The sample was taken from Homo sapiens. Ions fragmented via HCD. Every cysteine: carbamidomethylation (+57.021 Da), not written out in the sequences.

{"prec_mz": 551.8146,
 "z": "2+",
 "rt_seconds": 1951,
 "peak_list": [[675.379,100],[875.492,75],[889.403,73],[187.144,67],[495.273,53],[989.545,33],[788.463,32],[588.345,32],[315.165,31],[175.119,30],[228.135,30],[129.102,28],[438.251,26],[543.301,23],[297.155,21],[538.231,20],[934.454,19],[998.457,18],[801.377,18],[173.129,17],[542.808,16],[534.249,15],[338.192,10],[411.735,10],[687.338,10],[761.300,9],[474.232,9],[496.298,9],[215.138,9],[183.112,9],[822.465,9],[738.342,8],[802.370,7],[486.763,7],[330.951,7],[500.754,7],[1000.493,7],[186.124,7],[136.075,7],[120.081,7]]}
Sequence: INSLSGKLDR [almost certain]
Modified residues: none
Calculated monoisotopic mass: 1101.6142 Da
Error: +0.4 ppm
From protein: Coiled-coil domain-containing protein 22 (CCDC22, O60826)
Position in protein: 525-534
Organism: Homo sapiens
Residues whose order the peaks leave open: G6-D9
Marked peaks:
675.379	y6
875.492	y8
495.273	y9^2
989.545	y9
788.463	y7
588.345	y5
315.165	b3
175.119	y1
228.135	b2
438.251	y8^2
543.301	precursor-NH3^2
297.155	b3-H2O
542.808	precursor-H2O^2
338.192	y6^2
486.763	y9-NH3^2
186.124	GK internal